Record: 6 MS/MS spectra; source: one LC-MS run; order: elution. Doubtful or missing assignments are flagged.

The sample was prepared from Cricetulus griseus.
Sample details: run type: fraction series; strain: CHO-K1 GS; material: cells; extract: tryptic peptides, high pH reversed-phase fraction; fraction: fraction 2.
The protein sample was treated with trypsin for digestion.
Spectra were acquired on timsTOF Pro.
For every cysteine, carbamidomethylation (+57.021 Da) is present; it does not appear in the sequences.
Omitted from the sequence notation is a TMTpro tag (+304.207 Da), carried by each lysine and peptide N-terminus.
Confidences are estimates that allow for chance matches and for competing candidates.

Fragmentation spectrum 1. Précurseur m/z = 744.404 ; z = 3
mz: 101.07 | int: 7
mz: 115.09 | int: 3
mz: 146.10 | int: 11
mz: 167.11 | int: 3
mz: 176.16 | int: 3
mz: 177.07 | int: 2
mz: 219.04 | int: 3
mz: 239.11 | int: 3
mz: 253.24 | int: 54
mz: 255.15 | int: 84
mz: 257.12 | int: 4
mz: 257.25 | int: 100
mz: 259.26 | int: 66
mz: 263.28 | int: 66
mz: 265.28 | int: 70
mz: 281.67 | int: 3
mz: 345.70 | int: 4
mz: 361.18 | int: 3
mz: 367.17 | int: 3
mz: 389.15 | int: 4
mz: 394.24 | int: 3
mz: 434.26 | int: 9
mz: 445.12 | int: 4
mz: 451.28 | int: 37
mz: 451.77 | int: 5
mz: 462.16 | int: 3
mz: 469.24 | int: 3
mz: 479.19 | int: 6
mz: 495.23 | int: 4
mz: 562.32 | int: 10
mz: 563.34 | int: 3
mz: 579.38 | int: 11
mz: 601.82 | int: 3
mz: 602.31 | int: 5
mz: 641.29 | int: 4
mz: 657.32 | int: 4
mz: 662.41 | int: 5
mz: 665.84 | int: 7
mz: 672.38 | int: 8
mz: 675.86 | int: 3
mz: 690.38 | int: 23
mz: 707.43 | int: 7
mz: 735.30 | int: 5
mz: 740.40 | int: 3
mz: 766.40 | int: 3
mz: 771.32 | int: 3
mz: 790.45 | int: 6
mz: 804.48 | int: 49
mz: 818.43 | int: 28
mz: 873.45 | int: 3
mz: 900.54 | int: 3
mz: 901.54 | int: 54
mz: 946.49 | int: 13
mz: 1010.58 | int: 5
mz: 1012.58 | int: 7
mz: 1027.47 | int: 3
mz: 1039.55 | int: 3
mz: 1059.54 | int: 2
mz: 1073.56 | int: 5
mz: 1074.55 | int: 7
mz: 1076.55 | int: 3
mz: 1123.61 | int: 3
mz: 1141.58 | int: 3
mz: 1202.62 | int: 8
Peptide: EQQQQQQQPPQQK
ID confidence: 0.99
Alternatives: none close
Mods: only the fixed ones; Calculated mass: 2230.1951 Da; Bonds covered: 11 of 12; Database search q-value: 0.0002; Protein: Transcription factor CP2 (Tfcp2, A0A8C2LW24); Protein's organism: Cricetulus griseus
Peak assignments:
ion	m/z
y2 +QK	579.38
y3 +Q	707.43
y4 +P	804.48
y5 +P	901.54
y5^2+	451.28
b1 +E	434.26
b2 +Q	562.32
b3 +Q	690.38
b4 +Q	818.43
b5 +Q	946.49
b6 +Q	1074.55
b7 +Q	1202.62
y4-NH3^2+	394.24
y6-NH3	1012.58
b3-H2O	672.38
imm. Q	101.07

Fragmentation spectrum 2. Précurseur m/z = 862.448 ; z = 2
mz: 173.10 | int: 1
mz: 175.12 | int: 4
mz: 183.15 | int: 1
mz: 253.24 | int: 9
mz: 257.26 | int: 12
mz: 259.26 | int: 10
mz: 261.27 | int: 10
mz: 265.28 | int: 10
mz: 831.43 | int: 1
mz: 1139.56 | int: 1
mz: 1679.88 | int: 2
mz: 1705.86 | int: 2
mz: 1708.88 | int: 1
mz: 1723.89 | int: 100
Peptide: ATVNCSTTPIAER
ID confidence: 0.60
Alternatives: none close
Peak assignments:
ion	m/z
y1 +R	175.12
b8	1139.56
precursor	1723.89

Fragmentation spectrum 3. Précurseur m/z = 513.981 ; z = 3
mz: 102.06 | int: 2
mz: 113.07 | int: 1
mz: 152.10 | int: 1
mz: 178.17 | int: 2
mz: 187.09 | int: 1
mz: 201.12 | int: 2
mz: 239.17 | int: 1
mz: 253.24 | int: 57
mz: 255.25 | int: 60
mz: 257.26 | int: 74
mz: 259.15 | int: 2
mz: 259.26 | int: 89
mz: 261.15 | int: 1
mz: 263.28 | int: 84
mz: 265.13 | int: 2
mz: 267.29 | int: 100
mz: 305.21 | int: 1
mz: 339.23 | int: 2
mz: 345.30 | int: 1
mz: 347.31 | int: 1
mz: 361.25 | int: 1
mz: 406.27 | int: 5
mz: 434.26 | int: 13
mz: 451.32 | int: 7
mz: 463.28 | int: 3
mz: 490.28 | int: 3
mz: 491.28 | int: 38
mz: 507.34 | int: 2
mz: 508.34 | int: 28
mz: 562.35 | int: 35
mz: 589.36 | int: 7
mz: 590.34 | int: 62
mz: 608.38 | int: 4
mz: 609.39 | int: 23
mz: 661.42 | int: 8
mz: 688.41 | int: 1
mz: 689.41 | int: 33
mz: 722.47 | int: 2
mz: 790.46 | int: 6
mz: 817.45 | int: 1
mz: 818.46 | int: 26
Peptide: EGVVEITGK
ID confidence: 0.99
Alternatives: none close
Mods: only the fixed ones; Calculated mass: 1538.9165 Da; Bonds covered: 8 of 8; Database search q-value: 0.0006; Protein: Heat shock protein beta-1 (Hspb1, A0A8C2QII0); Protein's organism: Cricetulus griseus
Peak assignments:
ion	m/z
y1 +K	451.32
y2 +G	508.34
y3 +T	609.39
y4 +I	722.47
b1 +E	434.26
b2 +G	491.28
b3 +V	590.34
b4 +V	689.41
b5 +E	818.46
a2	463.28
a3	562.35
a4	661.42
a5	790.46
imm. E	102.06
whole tag	305.21

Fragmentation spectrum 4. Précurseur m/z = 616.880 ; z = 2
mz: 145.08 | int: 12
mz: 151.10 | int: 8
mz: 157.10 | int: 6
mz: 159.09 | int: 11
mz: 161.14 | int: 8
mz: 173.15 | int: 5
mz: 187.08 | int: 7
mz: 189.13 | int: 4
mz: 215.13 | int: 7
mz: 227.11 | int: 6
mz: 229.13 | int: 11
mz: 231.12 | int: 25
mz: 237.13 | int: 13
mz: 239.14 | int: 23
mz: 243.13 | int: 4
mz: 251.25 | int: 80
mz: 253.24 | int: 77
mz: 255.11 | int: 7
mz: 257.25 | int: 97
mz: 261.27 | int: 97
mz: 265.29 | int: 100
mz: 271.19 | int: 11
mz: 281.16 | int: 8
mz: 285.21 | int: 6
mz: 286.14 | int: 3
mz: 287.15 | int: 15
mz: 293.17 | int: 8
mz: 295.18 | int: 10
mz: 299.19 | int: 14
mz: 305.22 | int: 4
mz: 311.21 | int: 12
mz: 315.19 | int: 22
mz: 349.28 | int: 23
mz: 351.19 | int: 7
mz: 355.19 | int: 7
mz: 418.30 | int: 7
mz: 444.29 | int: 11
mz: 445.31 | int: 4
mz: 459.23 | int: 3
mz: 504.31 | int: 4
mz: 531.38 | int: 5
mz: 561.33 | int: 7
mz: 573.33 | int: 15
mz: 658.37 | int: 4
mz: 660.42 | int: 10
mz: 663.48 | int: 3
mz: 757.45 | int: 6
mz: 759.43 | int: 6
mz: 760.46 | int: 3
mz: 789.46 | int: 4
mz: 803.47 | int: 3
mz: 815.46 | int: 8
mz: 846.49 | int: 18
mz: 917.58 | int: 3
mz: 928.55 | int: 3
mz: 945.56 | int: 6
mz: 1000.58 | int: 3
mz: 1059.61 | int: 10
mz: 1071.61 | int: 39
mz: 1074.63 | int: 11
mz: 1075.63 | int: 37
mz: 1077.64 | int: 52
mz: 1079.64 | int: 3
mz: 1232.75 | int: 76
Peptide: LLEEGVLR
ID confidence: 0.90
Alternatives: none close
Mods: only the fixed ones; Calculated mass: 1231.7461 Da; Bonds covered: 6 of 7; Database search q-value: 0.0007
Peak assignments:
ion	m/z
y4	444.29
y5 +E	573.33
y7 +LE	815.46
b1 +L	418.30
b2 +L	531.38
b3 +E	660.42
b4 +E	789.46
b5 +G	846.49
b6 +V	945.56
precursor	1232.75

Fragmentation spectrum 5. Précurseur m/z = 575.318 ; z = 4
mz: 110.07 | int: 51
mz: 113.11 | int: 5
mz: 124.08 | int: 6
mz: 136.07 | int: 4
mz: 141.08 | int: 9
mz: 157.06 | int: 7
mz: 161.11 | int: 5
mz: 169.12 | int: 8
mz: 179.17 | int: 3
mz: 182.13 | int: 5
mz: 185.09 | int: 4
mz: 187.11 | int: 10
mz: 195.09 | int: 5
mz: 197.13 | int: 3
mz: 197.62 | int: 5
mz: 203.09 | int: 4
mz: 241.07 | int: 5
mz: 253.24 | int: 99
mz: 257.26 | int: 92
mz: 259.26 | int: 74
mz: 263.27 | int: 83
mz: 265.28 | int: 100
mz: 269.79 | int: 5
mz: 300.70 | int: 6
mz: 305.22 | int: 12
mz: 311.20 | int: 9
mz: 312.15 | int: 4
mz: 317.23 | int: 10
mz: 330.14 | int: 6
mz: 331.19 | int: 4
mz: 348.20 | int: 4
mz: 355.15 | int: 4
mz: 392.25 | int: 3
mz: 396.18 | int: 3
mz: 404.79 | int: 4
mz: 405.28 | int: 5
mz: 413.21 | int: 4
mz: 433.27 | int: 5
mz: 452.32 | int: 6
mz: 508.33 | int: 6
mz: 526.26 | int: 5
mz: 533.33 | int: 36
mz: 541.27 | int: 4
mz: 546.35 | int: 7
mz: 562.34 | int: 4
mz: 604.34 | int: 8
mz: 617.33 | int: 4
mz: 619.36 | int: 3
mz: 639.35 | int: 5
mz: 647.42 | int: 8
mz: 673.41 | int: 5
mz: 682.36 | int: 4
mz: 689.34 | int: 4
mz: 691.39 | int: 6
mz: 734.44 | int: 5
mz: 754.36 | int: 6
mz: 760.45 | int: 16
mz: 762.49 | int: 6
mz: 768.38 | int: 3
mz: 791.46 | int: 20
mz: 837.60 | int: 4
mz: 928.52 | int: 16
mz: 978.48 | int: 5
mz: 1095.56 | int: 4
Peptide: LDINAPDVDIHGPEGK
ID confidence: 0.90
Alternatives: none close
Mods: only the fixed ones; Calculated mass: 2297.2513 Da; Bonds covered: 6 of 15; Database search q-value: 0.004
Peak assignments:
ion	m/z
y2 +GK	508.33
y4 +PE	734.44
y5 +G	791.46
y6 +H	928.52
b2 +LD	533.33
b4 +IN	760.45
imm. H	110.07
whole tag	305.22

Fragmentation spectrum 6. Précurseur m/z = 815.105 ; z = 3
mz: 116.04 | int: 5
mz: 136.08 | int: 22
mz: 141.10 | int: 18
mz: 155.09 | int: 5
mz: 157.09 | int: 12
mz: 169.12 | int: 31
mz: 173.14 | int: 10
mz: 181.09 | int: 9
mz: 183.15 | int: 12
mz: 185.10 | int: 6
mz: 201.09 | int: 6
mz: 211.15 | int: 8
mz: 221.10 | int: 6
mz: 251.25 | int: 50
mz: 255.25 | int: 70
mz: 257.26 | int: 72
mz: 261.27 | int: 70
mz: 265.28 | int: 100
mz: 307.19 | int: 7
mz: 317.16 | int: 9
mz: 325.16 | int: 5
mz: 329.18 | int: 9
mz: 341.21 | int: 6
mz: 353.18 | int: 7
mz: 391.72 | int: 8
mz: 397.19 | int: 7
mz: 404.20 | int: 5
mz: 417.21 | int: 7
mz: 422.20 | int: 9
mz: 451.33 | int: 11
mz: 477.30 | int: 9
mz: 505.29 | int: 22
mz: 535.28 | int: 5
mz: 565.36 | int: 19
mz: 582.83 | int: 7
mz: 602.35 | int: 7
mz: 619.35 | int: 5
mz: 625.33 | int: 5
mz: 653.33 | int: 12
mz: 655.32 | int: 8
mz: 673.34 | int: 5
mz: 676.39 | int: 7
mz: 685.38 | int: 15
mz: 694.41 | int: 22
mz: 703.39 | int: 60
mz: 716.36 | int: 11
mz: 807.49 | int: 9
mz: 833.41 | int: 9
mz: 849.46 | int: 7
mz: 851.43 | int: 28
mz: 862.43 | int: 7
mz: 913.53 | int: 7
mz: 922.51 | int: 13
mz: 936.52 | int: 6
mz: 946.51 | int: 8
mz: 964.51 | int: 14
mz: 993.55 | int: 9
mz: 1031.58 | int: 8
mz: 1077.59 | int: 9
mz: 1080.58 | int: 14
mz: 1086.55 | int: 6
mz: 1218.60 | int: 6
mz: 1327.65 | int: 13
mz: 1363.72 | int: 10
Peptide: TCSPTLLSQASADLENK
ID confidence: 0.99
Alternatives: none close
Mods: only the fixed ones; Calculated mass: 2442.2921 Da; Bonds covered: 11 of 16; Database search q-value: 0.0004
Peak assignments:
ion	m/z
y1 +K	451.33
y2 +N	565.36
y3 +E	694.41
y4 +L	807.49
y5 +D	922.51
y6 +A	993.55
y7 +S	1080.58
b3 +TCS	653.33
b5 +PT	851.43
b6 +L	964.51
b7 +L	1077.59
b10 +SQA	1363.72
y3-H2O	676.39
b5-H2O	833.41
b6-H2O	946.51
a3	625.33
a6	936.52